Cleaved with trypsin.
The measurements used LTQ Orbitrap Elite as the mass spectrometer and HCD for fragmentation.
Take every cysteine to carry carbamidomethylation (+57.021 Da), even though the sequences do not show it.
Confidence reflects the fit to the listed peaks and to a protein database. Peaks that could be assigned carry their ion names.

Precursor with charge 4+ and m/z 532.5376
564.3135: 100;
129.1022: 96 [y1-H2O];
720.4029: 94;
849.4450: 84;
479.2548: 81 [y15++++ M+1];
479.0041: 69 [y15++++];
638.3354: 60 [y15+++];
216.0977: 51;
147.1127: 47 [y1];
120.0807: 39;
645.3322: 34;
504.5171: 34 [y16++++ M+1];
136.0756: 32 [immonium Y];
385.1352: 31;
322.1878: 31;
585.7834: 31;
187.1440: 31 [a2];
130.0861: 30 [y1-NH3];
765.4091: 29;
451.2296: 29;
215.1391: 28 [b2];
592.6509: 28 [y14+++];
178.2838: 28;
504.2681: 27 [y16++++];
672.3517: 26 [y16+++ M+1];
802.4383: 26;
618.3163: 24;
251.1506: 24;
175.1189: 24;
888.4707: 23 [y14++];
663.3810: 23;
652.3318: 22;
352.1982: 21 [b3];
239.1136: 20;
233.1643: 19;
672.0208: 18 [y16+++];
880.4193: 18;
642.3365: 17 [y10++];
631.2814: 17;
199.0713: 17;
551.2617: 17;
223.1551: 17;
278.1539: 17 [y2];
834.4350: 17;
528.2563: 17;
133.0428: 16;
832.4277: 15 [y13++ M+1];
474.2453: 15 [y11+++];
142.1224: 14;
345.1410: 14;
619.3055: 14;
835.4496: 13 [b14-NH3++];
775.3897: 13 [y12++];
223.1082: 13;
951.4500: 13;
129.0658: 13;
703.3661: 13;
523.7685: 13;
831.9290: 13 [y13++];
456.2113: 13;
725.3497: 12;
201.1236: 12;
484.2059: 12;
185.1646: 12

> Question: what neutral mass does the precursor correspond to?
It comes to 2126.121 Da, via (m/z − 1.00728) × 4.

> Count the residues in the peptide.
It contains 17 residues.

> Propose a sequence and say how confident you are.
LTHLIEHLKEQEKSYMK
Confidence: firm, 99%
Likely also present: TNEGVIEFR, 2+, precursor 532.77. Ions: y1 175.1189, b2 216.0977, y2 322.1878, b3 345.1410, y3 451.2296, y4 564.3135, y5 663.3810, y6 720.4029, y7 849.4450